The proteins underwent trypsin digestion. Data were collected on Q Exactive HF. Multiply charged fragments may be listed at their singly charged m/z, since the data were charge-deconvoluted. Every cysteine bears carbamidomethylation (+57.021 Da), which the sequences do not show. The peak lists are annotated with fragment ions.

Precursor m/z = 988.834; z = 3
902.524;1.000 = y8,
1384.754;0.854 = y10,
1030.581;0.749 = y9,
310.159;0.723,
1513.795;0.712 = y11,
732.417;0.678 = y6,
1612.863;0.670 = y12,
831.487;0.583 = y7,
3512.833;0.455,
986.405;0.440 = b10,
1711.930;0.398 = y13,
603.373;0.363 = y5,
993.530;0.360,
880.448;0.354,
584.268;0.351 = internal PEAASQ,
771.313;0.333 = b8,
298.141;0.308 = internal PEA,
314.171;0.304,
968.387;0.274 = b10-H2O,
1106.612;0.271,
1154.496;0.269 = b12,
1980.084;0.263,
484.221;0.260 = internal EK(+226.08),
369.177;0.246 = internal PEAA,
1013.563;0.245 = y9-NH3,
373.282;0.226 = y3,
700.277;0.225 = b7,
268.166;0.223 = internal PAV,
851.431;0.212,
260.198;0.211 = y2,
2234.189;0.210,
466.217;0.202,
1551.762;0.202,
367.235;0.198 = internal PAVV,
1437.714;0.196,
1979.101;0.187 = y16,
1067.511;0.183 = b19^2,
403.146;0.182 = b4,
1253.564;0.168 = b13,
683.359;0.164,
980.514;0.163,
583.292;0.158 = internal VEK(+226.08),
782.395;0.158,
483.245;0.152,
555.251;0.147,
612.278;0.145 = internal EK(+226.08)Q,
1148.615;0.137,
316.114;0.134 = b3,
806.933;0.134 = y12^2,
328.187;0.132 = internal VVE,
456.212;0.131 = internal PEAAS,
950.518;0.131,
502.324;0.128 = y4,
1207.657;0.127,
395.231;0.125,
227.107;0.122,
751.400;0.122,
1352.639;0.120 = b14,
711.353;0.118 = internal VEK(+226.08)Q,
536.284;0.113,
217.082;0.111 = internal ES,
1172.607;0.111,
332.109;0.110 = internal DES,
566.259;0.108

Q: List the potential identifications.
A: ADESPEAASQPAVVVEK(+226.08)QAVETELLK
How sure: highly likely, 90%
Next best: n/a

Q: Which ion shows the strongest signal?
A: m/z 902.524 is due to y8, that is, the last 8 residues (AVETELLK), charge 1+.

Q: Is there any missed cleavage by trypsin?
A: Zero missed sites.

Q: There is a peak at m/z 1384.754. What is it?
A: m/z 1384.754 is assigned as y10, that is, the last 10 residues (KQAVETELLK), charge 1+.

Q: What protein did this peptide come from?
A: Uncharacterized protein (SMACR_06292, A0A8S8ZWH9), residues 591 to 616.